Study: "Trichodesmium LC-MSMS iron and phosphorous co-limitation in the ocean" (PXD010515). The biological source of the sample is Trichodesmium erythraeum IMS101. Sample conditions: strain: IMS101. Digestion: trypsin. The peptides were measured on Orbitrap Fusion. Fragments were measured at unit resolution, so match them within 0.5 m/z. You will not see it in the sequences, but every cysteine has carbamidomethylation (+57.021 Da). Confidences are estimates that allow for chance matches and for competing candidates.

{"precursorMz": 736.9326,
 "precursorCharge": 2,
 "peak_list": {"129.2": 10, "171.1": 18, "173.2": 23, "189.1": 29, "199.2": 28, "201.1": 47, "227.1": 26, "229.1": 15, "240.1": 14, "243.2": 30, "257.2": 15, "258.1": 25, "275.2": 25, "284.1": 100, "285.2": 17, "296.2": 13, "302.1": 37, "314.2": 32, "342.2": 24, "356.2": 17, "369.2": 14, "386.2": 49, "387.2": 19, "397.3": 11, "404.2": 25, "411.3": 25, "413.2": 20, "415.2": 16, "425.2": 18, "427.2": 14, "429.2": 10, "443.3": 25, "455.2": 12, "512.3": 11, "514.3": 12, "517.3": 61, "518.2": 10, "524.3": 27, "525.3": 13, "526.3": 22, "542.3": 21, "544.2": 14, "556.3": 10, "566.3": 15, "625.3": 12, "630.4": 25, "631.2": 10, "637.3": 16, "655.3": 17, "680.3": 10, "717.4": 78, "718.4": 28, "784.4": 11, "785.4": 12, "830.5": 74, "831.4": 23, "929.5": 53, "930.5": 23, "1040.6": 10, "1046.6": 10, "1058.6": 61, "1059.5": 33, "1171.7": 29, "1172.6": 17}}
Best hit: TSLLEVISLLEQK
Confidence: 99%
Modifications: none
Precursor error: +0.6 ppm
Bonds covered: 10 of 12
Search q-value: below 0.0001
Source protein: Zinc metalloprotease (Tery_3191, Q10ZK9)
Organism: Trichodesmium erythraeum
Neutral mass: 1471.851 Da
Residues the ladder does not order: T1-S2, Q12-K13
Peak assignments:
  171.1 b2-H2O+
  189.1 b2+
  257.2 y2-H2O+
  258.1 y2-NH3+
  275.2 y2+
  284.1 b3-H2O+
  302.1 b3+
  386.2 y3-H2O+
  397.3 b4-H2O+
  404.2 y3+
  415.2 b4+
  517.3 y4+
  518.2 y4+ 13C
  526.3 b5-H2O+
  544.2 b5+
  625.3 b6-H2O+
  630.4 y5+
  631.2 y5+ 13C
  717.4 y6+
  718.4 y6+ 13C
  830.5 y7+
  831.4 y7+ 13C
  929.5 y8+
  930.5 y8+ 13C
  1040.6 y9-H2O+
  1058.6 y9+
  1059.5 y9+ 13C
  1171.7 y10+
  1172.6 y10+ 13C